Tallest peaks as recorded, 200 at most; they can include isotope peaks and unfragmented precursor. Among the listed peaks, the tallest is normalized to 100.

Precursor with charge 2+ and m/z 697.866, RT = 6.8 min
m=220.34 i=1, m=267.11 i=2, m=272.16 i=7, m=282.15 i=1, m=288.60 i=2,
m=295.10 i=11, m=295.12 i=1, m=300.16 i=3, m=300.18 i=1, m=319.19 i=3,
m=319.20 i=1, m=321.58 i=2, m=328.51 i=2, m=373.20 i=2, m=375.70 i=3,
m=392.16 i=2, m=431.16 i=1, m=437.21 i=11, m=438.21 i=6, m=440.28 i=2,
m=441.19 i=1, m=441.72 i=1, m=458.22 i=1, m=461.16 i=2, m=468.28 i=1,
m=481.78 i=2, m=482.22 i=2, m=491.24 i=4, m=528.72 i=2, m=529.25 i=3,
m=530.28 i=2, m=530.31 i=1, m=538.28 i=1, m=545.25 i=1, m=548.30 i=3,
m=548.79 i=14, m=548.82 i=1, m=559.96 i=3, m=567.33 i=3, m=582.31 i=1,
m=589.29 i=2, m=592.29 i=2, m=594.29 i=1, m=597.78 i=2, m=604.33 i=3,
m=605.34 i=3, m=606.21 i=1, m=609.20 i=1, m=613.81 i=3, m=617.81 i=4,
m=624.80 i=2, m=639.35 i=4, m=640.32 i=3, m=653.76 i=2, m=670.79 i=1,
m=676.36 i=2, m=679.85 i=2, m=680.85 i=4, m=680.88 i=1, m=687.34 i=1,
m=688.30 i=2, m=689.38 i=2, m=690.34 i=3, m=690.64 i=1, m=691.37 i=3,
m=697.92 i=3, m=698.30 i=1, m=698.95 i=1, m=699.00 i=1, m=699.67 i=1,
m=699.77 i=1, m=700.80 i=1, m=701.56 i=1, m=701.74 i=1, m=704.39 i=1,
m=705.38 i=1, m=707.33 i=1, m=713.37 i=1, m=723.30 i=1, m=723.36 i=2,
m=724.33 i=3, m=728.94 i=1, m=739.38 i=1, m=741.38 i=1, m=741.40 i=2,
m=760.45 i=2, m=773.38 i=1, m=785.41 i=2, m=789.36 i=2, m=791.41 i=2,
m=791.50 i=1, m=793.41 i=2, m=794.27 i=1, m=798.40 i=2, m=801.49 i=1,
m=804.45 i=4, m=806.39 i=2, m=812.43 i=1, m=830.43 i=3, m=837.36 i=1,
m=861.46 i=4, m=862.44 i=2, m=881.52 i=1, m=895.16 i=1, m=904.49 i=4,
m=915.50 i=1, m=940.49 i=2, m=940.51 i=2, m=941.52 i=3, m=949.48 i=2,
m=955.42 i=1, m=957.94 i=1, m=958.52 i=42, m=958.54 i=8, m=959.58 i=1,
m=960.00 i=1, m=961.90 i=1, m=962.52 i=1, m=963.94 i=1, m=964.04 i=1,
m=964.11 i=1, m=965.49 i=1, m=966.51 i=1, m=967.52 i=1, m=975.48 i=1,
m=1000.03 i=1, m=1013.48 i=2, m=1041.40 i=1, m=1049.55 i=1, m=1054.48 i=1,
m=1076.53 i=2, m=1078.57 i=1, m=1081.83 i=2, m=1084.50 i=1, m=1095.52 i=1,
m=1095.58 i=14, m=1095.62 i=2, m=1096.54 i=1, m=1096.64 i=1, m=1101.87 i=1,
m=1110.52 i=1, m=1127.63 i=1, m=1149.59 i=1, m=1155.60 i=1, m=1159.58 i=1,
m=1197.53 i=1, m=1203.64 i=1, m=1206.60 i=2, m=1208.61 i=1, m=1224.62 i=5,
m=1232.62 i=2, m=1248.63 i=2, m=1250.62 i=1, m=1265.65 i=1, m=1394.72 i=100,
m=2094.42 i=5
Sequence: [Carbamidomethyl]-IEHPGLSIGDTAK
P(correct): 0.80
Fragment assignments: 1394.72 [precursor] | 958.52 [y(10)] | 1095.58 [y(11)] | 437.21 [b(3)] | 272.16 [a(2)] | 438.21 [b(3) isotope] | 1224.62 [y(12)] | 861.46 [y(9)] | 904.49 [b(8)] | 491.24 [y(5)] | 804.45 [y(8)] | 548.30 [y(11) 2+] | 300.16 [b(2)] | 604.33 [y(6)] | 691.37 [y(7)] | 791.41 [b(7)] | 624.80 [b(12) 2+] | 1076.53 [b(10)] | 1206.60 [y(12)-H2O] | 589.29 [b(11) 2+] | 940.51 [y(10)-H2O] | 1248.63 [b(12)] | 468.28 [PGLSI internal] | 1159.58 [b(11)-H2O] | 319.20 [y(3)] | 1078.57 [y(11)-NH3] | 773.38 [b(7)-H2O]

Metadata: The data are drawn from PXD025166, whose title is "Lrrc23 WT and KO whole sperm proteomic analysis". Sampled organism(s): Mus musculus. Sample conditions: material: sperm; genotype: wild type; extract: urea lysate, trypsin digest. Proteins were digested with trypsin. The experiment used timsTOF Pro as its mass spectrometer.